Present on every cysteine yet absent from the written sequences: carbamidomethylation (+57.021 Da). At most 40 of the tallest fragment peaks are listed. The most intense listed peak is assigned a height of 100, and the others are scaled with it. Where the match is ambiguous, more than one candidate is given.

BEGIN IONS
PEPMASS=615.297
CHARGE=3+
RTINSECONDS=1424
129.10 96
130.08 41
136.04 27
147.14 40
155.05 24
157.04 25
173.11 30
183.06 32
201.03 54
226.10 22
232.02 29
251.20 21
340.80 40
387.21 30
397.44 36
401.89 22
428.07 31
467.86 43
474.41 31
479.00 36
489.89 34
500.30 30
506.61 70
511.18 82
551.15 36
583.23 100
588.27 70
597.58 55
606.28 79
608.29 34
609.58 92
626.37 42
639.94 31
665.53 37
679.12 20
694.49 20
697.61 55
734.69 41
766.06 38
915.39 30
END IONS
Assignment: EAIHDGRVDM[Oxidation]AVHSYK
Confidence: 90%
Mods: oxidation on M10
Formula: C78H122N24O26S
Share of listed intensity explained: 40%
Backbone bonds with an ion: 7 of 15
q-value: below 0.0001
Organism: Mycolicibacterium smegmatis
Precursor neutral mass: 1842.869 Da
Peak identities: y1 147.14 | y3 397.44 | y11²⁺ 639.94 | y12²⁺ 697.61 | y13²⁺ 766.06 | y13³⁺ 511.18 | b2 201.03 | b4²⁺ 226.10 | b11²⁺ 606.28 | y1-H2O 129.10 | a2 173.11 | parent-H2O³⁺ 609.58 | immonium Y 136.04

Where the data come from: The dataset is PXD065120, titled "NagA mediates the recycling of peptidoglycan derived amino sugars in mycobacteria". Source species: Mycolicibacterium smegmatis. Sample details: material: whole cells; medium: Middlebrook 7H9; time: mid-exponential phase (OD600 0.8); genotype: nagA deletion mutant. Proteins were proteolysed with trypsin. Spectra from Orbitrap Fusion. Fragments were measured at unit resolution, so match them within 0.5 m/z.